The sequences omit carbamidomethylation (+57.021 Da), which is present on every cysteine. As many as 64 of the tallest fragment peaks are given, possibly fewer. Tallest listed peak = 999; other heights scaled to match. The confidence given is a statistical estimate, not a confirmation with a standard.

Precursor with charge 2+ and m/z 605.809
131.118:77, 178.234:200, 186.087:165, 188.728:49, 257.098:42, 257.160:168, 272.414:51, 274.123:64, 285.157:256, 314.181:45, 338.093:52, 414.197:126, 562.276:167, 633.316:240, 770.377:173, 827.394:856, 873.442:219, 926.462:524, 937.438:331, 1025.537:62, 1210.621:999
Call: GGAVVGHALCNR [secure]
Molecular formula: C49H83N19O15S
Calculated mass: 1209.6037 Da
Bond coverage: 6 of 11
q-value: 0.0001
Measured neutral mass: 1209.603 Da
Stretches of unproven order: G1-A3, L9-R12
Explained peaks:
mz,ion
186.087,b_3
257.160,a_4
274.123,int LC
285.157,b_4
414.197,y_7 2+
562.276,y_4
633.316,y_5
770.377,y_6
827.394,y_7
926.462,y_8
1025.537,y_9

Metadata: Species in the dataset: Spodoptera frugiperda and Trichoplusia ni. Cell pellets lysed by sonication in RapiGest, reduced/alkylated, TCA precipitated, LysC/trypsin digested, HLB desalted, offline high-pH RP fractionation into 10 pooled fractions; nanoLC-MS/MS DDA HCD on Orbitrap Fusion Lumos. Conditions of this sample: strain: High Five; material: cells; extract: tryptic peptides, high pH reversed-phase prefractionated; method: MaxQuant Andromeda peak list, HCD FTMS. The peptides result from digestion with trypsin. The peak lists were processed by MaxQuant, which moves fragments of known charge to their 1+ m/z.